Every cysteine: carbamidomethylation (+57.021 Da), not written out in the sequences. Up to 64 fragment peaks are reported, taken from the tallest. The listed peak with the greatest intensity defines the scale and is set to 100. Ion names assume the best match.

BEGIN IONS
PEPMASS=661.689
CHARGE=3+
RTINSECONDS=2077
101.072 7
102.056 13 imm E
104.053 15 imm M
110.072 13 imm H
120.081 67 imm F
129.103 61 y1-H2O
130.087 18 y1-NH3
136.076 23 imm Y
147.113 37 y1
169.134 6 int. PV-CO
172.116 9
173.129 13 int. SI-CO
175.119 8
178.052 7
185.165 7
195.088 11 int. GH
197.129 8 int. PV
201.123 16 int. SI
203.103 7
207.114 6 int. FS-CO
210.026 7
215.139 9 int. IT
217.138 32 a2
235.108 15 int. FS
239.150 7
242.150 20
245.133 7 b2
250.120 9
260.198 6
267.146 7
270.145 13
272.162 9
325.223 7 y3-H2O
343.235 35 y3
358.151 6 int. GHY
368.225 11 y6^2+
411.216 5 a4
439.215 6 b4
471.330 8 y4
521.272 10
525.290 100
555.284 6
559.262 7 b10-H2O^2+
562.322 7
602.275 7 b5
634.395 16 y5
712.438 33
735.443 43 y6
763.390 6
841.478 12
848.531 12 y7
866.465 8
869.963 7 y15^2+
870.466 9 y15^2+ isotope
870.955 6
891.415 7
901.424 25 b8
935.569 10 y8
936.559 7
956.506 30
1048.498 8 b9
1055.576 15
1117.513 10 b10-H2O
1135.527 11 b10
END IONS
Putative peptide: MIGHYLGEFSITYKPVK (confidence 0.99)
PTMs: none
Backbone bonds with an ion: 11 of 16
Protein's organism: Homo sapiens
Order not shown by the fragments: M1-I2, G3-H4, L6-E8, P15-V16

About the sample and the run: Species: Homo sapiens. Recorded for this sample: strain: HUVEC; material: endothelial cell lysate immunoprecipitate; treatment: VEGF; time: 60 min; extract: control IP (mouse IgG); method: nanoLC-MS/MS Q Exactive, label-free DDA. Fragmentation was done with HCD.